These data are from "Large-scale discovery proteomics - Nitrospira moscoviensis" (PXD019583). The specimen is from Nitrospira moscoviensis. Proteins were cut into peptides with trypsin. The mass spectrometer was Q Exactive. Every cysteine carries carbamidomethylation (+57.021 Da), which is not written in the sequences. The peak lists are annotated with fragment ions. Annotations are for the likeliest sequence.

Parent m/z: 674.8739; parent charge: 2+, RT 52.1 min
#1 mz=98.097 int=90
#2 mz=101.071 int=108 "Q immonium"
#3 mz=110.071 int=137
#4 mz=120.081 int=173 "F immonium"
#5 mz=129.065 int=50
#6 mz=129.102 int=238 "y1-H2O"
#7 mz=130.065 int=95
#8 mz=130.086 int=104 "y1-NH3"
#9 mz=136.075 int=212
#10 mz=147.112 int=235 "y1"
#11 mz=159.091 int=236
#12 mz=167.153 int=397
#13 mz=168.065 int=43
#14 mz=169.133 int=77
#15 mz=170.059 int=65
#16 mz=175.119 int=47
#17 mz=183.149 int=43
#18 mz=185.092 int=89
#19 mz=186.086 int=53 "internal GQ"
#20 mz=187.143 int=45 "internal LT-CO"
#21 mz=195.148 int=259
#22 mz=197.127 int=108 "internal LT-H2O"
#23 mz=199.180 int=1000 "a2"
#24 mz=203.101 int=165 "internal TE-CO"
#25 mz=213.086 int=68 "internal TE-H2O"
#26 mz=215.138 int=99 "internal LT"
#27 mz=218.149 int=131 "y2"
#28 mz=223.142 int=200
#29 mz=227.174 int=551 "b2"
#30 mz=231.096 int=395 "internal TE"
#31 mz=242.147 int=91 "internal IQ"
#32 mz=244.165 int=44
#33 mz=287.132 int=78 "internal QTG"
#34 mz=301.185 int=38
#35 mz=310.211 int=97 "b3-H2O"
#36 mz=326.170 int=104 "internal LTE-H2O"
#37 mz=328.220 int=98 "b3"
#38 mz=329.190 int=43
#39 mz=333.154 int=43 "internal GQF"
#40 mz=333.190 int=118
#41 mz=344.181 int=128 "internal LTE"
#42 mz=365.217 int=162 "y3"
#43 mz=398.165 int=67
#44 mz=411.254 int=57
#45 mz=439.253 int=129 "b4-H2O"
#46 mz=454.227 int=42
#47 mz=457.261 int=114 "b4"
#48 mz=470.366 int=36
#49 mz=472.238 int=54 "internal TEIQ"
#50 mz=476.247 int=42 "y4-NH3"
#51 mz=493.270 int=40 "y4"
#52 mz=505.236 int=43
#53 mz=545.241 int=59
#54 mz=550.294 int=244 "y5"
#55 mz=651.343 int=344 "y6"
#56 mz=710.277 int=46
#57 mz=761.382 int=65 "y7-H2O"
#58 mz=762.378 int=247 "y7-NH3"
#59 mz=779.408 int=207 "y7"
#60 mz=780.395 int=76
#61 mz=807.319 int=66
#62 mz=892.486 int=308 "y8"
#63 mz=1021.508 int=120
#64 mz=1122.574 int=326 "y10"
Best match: ILTEIQTGQFAK, probability 0.99
Elemental formula: C61H101N15O19; Theoretical neutral mass: 1347.7398 Da; Error: -4.9 ppm; Explained intensity: 69%; Bond coverage: 10 of 11; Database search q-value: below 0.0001; Protein match: Ketol-acid reductoisomerase (NADP(+)) (ilvC, A0A0K2G8M2); Position in protein: 276-287; Order taken from the database: none